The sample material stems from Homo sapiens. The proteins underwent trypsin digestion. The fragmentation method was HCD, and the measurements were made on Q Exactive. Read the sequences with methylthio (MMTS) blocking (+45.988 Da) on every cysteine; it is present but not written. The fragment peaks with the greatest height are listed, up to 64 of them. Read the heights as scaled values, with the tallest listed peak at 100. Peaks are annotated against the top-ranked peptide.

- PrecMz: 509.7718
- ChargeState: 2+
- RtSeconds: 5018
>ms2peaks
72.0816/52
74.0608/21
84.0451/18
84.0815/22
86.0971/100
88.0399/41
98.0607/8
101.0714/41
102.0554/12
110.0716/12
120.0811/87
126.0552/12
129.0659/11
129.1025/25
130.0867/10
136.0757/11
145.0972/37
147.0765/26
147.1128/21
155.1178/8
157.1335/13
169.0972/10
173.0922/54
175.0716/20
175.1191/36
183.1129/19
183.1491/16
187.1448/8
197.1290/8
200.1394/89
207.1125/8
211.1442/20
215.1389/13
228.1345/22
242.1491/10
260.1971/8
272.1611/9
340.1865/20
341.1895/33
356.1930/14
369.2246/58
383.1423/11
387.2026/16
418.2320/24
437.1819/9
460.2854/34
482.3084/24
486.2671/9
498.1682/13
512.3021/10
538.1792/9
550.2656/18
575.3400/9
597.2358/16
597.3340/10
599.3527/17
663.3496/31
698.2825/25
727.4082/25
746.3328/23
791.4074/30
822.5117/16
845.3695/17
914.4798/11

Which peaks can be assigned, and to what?
ion	m/z
y1	175.1191
y3	437.1819
y4	550.2656
y5	663.3496
y6	791.4074
b2	228.1345
b3	356.1930
y4-CH4SO	486.2671
y5-CH4SO	599.3527
y6-CH4SO	727.4082
y6-H2O^2+	387.2026
a2	200.1394
imm Q-NH3	84.0451
imm L/I	86.0971
imm D	88.0399
imm Q	101.0714

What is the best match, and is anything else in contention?
NLQLLM[+15.9949]DR [almost certain, 99%]
Probable co-eluting peptide: SSFTVDCSK, charge 2, m/z 510.21; its peaks: y1 147.1128, b2 175.0716, y3 383.1423, y4 498.1682, y5 597.2358, y6 698.2825